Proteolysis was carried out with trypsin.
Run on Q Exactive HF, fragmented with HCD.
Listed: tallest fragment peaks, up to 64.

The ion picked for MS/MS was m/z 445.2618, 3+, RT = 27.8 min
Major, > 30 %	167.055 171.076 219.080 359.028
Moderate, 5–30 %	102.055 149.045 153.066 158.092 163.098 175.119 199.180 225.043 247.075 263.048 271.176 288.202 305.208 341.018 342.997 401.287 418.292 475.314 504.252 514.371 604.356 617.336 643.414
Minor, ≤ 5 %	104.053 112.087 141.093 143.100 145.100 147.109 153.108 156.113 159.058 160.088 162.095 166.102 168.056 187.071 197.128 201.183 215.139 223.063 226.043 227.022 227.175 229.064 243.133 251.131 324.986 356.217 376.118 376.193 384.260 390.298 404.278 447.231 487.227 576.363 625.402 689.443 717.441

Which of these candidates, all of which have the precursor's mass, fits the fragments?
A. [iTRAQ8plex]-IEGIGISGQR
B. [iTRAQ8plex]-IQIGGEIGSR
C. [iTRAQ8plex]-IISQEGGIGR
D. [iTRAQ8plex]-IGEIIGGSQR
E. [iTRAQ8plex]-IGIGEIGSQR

Best fit: D

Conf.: firm
Peaks accounted for: 504.25 (y5) | 175.12 (y1) | 604.36 (b3) | 418.29 (b1) | 475.31 (b2) | 617.34 (y6) | 102.06 (Imm-E) | 158.09 (y1-NH3) | 447.23 (y4) | 576.36 (a3) | 717.44 (b4) | 112.09 (Imm-R-NH3) | 356.22 (EII internal) | 689.44 (a4) | 390.30 (a1) | 487.23 (y5-NH3)